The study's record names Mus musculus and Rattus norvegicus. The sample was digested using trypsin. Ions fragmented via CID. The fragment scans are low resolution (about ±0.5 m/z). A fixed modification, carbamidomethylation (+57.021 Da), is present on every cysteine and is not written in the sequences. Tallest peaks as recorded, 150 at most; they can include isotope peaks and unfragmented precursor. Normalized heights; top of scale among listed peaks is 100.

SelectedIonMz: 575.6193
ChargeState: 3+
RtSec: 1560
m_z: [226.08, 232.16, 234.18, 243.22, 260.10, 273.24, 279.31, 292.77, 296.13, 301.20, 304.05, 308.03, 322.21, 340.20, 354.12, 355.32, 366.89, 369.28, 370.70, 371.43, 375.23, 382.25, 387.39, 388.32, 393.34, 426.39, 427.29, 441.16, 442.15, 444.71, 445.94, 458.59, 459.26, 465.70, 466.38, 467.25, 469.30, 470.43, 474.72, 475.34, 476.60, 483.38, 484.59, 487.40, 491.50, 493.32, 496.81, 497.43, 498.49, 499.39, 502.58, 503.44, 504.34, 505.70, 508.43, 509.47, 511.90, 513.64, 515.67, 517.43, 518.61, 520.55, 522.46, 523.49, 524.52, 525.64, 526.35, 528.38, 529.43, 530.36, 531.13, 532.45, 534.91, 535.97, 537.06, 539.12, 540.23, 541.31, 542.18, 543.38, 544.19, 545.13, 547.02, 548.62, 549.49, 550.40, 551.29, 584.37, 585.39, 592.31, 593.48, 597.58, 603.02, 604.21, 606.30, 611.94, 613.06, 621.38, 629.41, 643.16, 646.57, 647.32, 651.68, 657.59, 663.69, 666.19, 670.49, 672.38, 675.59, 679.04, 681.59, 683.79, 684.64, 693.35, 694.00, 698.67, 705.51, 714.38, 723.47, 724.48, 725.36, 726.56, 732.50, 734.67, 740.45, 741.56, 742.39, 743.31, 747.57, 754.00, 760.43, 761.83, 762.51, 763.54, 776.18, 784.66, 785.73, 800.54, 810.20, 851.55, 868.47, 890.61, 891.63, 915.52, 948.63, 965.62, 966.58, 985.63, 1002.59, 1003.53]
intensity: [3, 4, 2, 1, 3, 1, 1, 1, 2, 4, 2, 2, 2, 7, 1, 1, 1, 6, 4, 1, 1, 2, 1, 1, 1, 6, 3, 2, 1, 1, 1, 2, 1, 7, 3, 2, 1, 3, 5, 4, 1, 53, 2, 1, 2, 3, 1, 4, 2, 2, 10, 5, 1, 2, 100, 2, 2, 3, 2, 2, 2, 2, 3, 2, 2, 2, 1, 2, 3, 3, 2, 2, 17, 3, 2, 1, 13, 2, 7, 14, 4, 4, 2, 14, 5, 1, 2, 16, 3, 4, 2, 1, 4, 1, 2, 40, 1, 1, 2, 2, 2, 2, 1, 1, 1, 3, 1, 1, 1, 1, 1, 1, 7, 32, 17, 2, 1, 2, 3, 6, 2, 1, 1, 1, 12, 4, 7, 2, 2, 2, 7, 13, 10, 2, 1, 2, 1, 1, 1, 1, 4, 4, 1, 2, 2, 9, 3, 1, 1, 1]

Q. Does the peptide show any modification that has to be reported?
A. Yes, this peptide has formylation on K10.

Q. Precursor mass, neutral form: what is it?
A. Taking the proton mass 1.00728 off the m/z and then multiplying by 3 gives 1723.836 Da.

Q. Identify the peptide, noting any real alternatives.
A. TTHYGSLPQK(fo)SQHGR (0.90)

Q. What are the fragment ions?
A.
  232.16 y2
  369.28 y3
  584.37 y5
  740.45 y6
  868.47 y7
  965.62 y8
  483.38 y8^2
  540.23 y9^2
  611.94 y11^2
  693.35 y12^2
  761.83 y13^2
  508.43 y13^3
  340.20 b3
  760.43 b7
  493.32 b9^2
  747.57 b13^2
  742.39 b7-18
  585.39 y5 M+1
  741.56 y6 M+1
  743.31 b7-18 M+1
  966.58 y8 M+1

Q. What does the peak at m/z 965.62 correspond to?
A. The peak at m/z 965.62 comes from y8, that is, the last 8 residues (PQKSQHGR), charge 1+.